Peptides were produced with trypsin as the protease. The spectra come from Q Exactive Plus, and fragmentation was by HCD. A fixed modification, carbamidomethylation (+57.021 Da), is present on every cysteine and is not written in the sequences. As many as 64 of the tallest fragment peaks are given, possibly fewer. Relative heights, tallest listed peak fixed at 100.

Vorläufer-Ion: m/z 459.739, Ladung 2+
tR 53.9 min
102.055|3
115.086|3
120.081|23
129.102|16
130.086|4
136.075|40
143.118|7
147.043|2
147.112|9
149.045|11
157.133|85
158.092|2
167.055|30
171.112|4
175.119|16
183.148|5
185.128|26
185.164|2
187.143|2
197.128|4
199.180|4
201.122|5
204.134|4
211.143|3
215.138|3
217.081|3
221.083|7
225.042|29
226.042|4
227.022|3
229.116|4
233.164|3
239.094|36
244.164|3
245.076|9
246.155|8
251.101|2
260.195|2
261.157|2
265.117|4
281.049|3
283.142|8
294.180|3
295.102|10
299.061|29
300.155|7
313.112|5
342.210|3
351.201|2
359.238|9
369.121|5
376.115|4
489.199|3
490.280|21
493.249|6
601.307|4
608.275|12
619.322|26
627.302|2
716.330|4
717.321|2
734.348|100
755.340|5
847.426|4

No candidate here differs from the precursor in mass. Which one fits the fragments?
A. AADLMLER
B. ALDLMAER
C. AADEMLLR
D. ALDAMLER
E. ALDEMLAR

ALDEMLAR, labeled E.

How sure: almost certain
Explained peaks: 175.12 -> y1, 246.16 -> y2, 359.24 -> y3, 490.28 -> y4, 619.32 -> y5, 734.35 -> y6, 847.43 -> y7, 185.13 -> b2, 300.16 -> b3, 158.09 -> y1-NH3, 342.21 -> y3-NH3, 601.31 -> y5-H2O, 717.32 -> y6-NH3, 157.13 -> a2, 201.12 -> int(LD-CO), 217.08 -> int(DE-CO), 229.12 -> int(LD), 245.08 -> int(DE), 376.12 -> int(DEM), 489.20 -> int(LDEM), 102.06 -> imm. E